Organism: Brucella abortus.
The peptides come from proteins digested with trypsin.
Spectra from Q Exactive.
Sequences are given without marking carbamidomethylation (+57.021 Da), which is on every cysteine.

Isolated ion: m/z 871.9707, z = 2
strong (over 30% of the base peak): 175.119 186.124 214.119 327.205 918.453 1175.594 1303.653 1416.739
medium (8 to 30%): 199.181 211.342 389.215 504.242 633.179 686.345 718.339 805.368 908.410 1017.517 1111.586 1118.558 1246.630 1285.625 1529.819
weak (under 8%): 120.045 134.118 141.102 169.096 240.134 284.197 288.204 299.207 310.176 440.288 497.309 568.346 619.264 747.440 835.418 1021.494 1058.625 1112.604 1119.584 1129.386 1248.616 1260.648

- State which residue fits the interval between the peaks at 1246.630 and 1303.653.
  Here the gap is 57.023, a match for glycine (G) with its residue mass of 57.021.

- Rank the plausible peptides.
  NVLIGAGTVLSVDDVDR (99%)

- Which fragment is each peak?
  {"1303.65": "y13", "327.21": "b3", "214.12": "b2", "186.12": "a2", "1175.59": "y11", "918.45": "y8", "1416.74": "y14", "175.12": "y1", "805.37": "y7", "1246.63": "y12", "389.22": "y3", "1017.52": "y9", "504.24": "y4", "1529.82": "y15", "718.34": "y6", "299.21": "a3", "440.29": "b4", "310.18": "b3-NH3", "497.31": "b5", "284.20": "int LIG", "568.35": "b6", "619.26": "y5"}

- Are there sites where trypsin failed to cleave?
  No site was missed.

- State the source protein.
  2-dehydro-3-deoxyphosphogalactonate aldolase, hypothetical (BruAb2_0295, Q579F5), residues 64 to 80.

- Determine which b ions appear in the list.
  b2, b3, b4, b5 and b6.

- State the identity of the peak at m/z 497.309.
  m/z: 497.309 | Ion: b5 | Description: the first 5 residues (NVLIG), charge 1+